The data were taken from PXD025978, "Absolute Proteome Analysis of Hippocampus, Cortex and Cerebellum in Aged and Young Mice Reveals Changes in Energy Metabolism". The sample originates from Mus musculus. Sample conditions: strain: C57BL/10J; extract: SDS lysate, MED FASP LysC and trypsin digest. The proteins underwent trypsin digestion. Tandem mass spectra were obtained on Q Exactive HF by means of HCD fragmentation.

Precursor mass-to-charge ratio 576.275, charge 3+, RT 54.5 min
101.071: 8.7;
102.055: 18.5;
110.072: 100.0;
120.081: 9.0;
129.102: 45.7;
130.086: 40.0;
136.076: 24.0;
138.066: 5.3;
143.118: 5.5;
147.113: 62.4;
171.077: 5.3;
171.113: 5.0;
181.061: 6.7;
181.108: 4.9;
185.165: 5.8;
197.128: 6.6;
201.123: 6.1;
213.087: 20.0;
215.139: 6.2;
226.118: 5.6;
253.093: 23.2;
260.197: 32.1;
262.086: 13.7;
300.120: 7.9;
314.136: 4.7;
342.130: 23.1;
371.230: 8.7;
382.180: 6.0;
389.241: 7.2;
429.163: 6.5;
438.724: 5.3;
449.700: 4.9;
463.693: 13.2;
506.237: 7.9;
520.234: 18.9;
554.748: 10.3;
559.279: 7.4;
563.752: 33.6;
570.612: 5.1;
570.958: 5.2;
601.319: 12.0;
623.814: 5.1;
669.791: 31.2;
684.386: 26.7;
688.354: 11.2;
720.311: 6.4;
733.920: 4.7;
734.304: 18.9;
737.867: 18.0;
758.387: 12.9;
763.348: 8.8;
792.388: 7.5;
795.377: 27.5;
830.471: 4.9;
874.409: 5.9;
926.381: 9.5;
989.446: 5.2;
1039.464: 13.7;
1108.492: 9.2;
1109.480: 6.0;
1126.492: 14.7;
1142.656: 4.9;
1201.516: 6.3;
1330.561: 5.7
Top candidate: HDLDRDCALSPDELK, 0.99
Mods: none
Calculated mass: 1725.7992 Da
Share of listed intensity explained: 69%
From protein: Mitochondrial Rho GTPase 1 (Rhot1, Q8BG51)
Residues: 329-343
Species: Mus musculus
Measured neutral mass: 1725.803 Da
Peak labels:
* 147.113 = y1
* 260.197 = y2
* 389.241 = y3
* 601.319 = y5
* 688.354 = y6
* 623.814 = y11++
* 737.867 = y13++
* 795.377 = y14++
* 253.093 = b2
* 926.381 = b8
* 463.693 = b8++
* 1039.464 = b9
* 520.234 = b9++
* 1126.492 = b10
* 563.752 = b10++
* 669.791 = b12++
* 129.102 = y1-H2O
* 130.086 = y1-NH3
* 371.230 = y3-H2O
* 1108.492 = b10-H2O
* 554.748 = b10-H2O++
* 201.123 = int. LS
* 213.087 = int. PD
* 300.120 = int. SPD
* 342.130 = int. PDE
* 429.163 = int. SPDE
* 102.055 = immonium E
* 110.072 = immonium H